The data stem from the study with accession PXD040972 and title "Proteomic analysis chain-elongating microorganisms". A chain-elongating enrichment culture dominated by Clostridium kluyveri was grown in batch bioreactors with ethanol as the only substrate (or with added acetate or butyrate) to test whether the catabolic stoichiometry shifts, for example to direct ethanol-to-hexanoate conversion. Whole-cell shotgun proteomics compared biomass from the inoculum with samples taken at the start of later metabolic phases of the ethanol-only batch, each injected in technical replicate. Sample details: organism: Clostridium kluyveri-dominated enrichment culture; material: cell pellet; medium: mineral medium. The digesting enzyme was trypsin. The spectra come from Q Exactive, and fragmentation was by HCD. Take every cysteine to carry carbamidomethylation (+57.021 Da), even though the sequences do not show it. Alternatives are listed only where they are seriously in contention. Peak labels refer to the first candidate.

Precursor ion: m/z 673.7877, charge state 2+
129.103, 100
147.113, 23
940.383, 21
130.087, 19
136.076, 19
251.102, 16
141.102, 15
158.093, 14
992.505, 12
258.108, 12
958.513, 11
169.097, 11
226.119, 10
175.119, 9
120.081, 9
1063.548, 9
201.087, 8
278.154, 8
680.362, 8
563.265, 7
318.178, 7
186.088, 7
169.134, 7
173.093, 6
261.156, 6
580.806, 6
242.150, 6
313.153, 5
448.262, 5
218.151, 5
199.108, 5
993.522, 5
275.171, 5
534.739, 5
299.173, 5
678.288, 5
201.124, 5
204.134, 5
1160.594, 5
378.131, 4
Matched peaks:
147.113	y1 +K
261.156	y2 +N
318.178	y3 +G
563.265	y5 +MN
678.288	y6 +D
940.383	y8 +DF
534.739	y9++ +K
129.103	y1-H2O
130.087	y1-NH3
251.102	a2
378.131	internal DFD
120.081	imm F
136.076	imm Y
Call: DYKDFDMNGNK (secure)
Mods: none
Formula: C57H83N15O21S
Monoisotopic mass: 1345.5609 Da
Error: -0.0 ppm
Intensity explained: 54%
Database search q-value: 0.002
Precursor neutral mass: 1345.561 Da